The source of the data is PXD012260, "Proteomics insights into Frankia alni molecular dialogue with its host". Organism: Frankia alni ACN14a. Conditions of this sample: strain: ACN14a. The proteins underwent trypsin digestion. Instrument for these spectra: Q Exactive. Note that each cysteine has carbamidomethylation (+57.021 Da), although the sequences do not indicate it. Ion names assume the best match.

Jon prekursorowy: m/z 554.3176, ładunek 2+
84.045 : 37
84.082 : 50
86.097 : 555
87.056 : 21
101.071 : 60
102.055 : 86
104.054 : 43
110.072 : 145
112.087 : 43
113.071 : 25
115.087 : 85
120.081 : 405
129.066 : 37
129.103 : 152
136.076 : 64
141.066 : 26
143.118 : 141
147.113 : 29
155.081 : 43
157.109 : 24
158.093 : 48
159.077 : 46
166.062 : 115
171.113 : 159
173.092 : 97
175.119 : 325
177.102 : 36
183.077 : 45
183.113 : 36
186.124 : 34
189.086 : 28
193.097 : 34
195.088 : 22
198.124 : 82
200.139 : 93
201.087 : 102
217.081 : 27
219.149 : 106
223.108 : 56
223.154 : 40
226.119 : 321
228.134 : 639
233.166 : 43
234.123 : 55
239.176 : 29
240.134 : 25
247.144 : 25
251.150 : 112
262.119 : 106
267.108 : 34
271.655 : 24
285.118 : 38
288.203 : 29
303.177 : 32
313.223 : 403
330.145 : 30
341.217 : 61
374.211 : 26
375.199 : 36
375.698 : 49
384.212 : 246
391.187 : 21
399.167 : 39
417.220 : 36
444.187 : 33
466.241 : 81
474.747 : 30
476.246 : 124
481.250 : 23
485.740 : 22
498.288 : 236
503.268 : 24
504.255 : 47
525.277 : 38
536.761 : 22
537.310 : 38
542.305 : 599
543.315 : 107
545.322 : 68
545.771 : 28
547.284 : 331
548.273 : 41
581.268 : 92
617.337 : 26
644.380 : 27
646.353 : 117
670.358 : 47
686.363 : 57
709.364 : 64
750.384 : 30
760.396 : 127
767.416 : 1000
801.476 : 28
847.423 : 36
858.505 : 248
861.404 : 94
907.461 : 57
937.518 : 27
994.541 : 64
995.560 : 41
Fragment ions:
imm(Q-NH3): 84.05
imm(L/I): 86.10
imm(Q): 101.07
imm(R-NH3): 112.09
a2: 143.12
y1-H2O: 157.11
y1-NH3: 158.09
b2: 171.11
y1: 175.12
PQ-CO internal: 198.12
a3: 200.14
PQ internal: 226.12
b3: 228.13
PAA internal: 240.13
y5++: 271.66
y2: 303.18
a4: 313.22
b4: 341.22
y3: 374.21
y7-NH3++: 375.70
y7++: 384.21
y5-NH3: 525.28
y5: 542.31
b7-NH3: 646.35
y6: 670.36
y7-NH3: 750.38
y7: 767.42
y9: 937.52
y10: 994.54
Candidate: IGGLPQPAAQR
Match confidence: confident
Modifications: none; Molecular formula: C48H82N16O14; Mass error: +0.9 ppm; Bonds covered: 9 of 10; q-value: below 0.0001; Organism: Frankia alni; Neutral mass: 1106.621 Da; Order not fixed by the main ion series: P7-A8